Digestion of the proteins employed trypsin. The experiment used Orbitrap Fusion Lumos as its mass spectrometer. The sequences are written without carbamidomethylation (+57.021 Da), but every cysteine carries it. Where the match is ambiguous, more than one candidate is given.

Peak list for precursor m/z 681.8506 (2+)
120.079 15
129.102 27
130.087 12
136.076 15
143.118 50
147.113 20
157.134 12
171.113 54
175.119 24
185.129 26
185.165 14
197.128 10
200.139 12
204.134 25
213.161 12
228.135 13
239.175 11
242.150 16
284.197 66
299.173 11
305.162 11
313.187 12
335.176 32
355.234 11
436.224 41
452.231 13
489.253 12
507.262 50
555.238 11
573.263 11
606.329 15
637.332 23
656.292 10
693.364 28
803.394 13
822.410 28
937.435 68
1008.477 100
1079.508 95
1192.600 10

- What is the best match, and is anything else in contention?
  GILAADESVATMGK
P(correct): 0.99

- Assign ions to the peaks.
  129.102  y1-H2O
130.087  y1-NH3
143.118  a2
147.113  y1
157.134  int. LA-CO
171.113  b2
185.129  int. LA
204.134  y2
284.197  b3
335.176  y3
355.234  b4
436.224  y4
489.253  y5-H2O
507.262  y5
606.329  y6
693.364  y7
822.410  y8
937.435  y9
1008.477  y10
1079.508  y11
1192.600  y12

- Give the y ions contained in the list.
  y1, y2, y3, y4, y5, y6, y7, y8, y9, y10, y11 and y12.

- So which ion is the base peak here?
  The ion observed at m/z 1008.477 is y10. It represents the last 10 residues (ADESVATMGK), charge 1+.